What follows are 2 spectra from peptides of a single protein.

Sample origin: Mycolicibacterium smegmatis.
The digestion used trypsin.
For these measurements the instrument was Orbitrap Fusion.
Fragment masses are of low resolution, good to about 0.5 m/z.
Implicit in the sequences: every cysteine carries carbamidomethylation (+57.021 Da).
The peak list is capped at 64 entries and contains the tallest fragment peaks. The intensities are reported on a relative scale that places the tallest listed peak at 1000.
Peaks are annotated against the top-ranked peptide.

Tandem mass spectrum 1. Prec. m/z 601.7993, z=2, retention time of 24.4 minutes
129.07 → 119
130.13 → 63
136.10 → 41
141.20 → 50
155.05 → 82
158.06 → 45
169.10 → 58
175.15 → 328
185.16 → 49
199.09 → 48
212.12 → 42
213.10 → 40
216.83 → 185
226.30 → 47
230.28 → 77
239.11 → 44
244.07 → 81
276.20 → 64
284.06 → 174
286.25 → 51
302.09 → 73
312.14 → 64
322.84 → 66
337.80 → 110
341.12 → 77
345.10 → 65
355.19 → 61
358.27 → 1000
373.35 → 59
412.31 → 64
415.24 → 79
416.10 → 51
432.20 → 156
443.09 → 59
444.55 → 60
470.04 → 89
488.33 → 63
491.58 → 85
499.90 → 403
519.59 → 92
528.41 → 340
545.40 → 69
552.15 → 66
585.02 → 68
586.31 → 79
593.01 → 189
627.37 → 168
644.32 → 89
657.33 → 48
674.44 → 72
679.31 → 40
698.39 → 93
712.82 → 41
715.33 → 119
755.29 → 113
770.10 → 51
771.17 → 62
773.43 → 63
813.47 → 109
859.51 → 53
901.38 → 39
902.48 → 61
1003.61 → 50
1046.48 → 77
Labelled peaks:
158.06  y1-NH3
175.15  y1
284.06  b3-H2O
302.09  b3
322.84  y5 2+
345.10  a4
355.19  b4-H2O
358.27  y6 2+
373.35  b4
415.24  y3-NH3
432.20  y3
470.04  b5-H2O
488.33  b5
499.90  y9 2+
528.41  y10 2+
593.01  p-H2O 2+
627.37  y5-NH3
644.32  y5
698.39  y6-NH3
715.33  y6
771.17  b8
813.47  y7-NH3
901.38  y8
What it could be:
1. FGPADAPDTRR (0.99)

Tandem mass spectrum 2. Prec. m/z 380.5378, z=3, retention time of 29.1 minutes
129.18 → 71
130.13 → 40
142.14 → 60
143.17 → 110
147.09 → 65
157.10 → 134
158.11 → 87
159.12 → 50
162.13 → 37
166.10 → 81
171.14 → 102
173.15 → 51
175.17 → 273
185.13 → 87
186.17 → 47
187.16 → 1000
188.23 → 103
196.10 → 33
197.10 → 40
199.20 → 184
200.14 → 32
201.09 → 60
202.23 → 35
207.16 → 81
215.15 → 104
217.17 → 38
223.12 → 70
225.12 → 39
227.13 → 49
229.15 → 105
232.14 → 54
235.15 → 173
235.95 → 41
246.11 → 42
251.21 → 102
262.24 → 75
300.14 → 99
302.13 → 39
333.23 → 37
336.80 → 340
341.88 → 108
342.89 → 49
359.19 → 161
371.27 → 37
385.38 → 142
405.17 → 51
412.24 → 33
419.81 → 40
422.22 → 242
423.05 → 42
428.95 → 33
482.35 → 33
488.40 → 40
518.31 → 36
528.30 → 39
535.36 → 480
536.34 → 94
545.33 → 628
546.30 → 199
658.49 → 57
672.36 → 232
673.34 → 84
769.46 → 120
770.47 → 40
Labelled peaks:
175.17  y1
199.20  a2
227.13  b2
262.24  y2
336.80  y5 2+
371.27  b4
385.38  y6 2+
405.17  y3-NH3
422.22  y3
423.05  y3 13C
428.95  y7 2+
518.31  y4-NH3
535.36  y4
536.34  y4 13C
672.36  y5
673.34  y5 13C
769.46  y6
770.47  y6 13C
What it could be:
1. LLGSPHLCSR (0.99)

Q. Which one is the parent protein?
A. Phosphoribosylformylglycinamidine synthase subunit PurL (purL, I7GEW9).

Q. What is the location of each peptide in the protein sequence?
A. FGPADAPDTRR (151-161), LLGSPHLCSR (436-445).

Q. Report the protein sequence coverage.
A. 21 of the 765 residues, or 3%.